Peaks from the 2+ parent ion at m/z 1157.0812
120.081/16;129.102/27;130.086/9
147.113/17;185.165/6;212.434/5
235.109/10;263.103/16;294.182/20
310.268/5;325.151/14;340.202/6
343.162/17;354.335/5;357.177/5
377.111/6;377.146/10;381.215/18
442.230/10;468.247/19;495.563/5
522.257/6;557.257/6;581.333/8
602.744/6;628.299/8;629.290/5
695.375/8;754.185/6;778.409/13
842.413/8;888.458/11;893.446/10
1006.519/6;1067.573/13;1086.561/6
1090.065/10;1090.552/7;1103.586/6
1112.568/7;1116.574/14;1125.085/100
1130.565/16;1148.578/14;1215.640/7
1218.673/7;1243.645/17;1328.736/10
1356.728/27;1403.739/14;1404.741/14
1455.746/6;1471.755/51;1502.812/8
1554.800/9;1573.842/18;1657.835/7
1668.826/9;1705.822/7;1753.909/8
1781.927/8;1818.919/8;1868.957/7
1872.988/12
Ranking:
1. DFINELRQNLLDM(ox)NLSSFK - very high
Mods: oxidation on M13
Formula: C101H161N27O33S
Theoretical neutral mass: 2312.1471 Da
Error: +0.3 ppm
Order not shown by the fragments: D1-F2, I3-R7, Q8-N9
Peak labels: 147.113 -> y1+ | 294.182 -> y2+ | 381.215 -> y3+ | 468.247 -> y4+ | 581.333 -> y5+ | 695.375 -> y6+ | 842.413 -> y7+ | 263.103 -> b2+ | 888.458 -> b7+ | 1130.565 -> b9+ | 1243.645 -> b10+ | 1356.728 -> b11+ | 1471.755 -> b12+ | 129.102 -> y1-H2O+ | 130.086 -> y1-NH3+ | 778.409 -> y7-CH4SO+ | 893.446 -> y8-CH4SO+ | 1006.519 -> y9-CH4SO+ | 1090.552 -> y18-H2O++ | 1554.800 -> b13-CH4SO+ | 1668.826 -> b14-CH4SO+ | 1781.927 -> b15-CH4SO+ | 1868.957 -> b16-CH4SO+ | 235.109 -> a2+ | 1215.640 -> a10+ | 1328.736 -> a11+ | 1125.085 -> parent-CH4SO++ | 1148.578 -> parent-NH3++ | 357.177 -> internal INE | 377.111 -> internal DM(ox)N | 120.081 -> F immonium

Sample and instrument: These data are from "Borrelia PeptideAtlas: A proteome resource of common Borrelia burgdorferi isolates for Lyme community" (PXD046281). The material is from Borreliella burgdorferi. The sample: run type: fraction series; strain: B31-5A4; extract: total proteome, high pH reversed-phase fractionation; fraction: fraction 14.